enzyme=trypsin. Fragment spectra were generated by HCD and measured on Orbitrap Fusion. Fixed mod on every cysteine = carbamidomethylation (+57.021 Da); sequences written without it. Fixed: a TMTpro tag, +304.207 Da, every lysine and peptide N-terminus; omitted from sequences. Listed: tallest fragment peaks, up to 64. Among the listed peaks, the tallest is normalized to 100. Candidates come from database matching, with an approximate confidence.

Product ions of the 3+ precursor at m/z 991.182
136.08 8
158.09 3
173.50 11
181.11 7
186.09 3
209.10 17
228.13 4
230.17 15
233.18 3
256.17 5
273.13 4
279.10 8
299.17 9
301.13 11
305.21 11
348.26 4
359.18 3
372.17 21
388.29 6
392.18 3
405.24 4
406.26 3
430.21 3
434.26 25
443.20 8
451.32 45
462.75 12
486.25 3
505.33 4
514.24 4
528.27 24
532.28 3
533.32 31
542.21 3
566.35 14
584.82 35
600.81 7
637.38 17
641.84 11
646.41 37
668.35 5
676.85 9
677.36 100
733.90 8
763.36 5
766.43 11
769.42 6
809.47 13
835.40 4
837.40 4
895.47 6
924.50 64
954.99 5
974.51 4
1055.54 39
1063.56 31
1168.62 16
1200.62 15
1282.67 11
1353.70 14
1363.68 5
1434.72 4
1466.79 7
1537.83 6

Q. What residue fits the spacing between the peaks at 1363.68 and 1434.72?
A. Measured gap 71.04 versus residue mass 71.04: a match to alanine (A).

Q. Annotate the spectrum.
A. y1 at 451.32, y2 at 566.35, y3 at 637.38, y4 at 766.43, y5 at 895.47, y7 at 1063.56, y7++ at 532.28, y8 at 1200.62, y8++ at 600.81, y9 at 1363.68, y10 at 1434.72, b1 at 434.26, b2 at 533.32, b3 at 646.41, b4 at 809.47, b5 at 924.50, b6 at 1055.54, b7 at 1168.62, b8 at 1282.67, b9 at 1353.70, b10 at 1466.79, b11 at 1537.83, b14++ at 954.99, y6-H2O at 974.51, a1 at 406.26, a2 at 505.33, internal-NA-CO at 158.09, internal-HA-CO at 181.11, internal-NA at 186.09, internal-HA at 209.10, internal-LN at 228.13, internal-ALA at 256.17, internal-YH-CO at 273.13, internal-YD at 279.10, internal-LNA at 299.17, internal-YH at 301.13, internal-MLN at 359.18, internal-AYH at 372.17, internal-IYD at 392.18, internal-MLNA at 430.21, internal-AAYH at 443.20, internal-PEEAD at 542.21, Y immonium at 136.08, whole tag at 305.21

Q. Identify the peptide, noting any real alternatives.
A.
#1 EVIYDMLNALAAYHAPEEADK, near certain

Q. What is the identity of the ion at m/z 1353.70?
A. m/z 1353.70 = b9; the first 9 residues (EVIYDMLNA), charge 1+.

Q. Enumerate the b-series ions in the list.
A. b1, b2, b3, b4, b5, b6, b7, b8, b9, b10, b11 and b14.

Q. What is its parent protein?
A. E3 ubiquitin-protein ligase HUWE1 (Huwe1, P51593), residues 2020 to 2040; it is shared, with other genes numbering 1.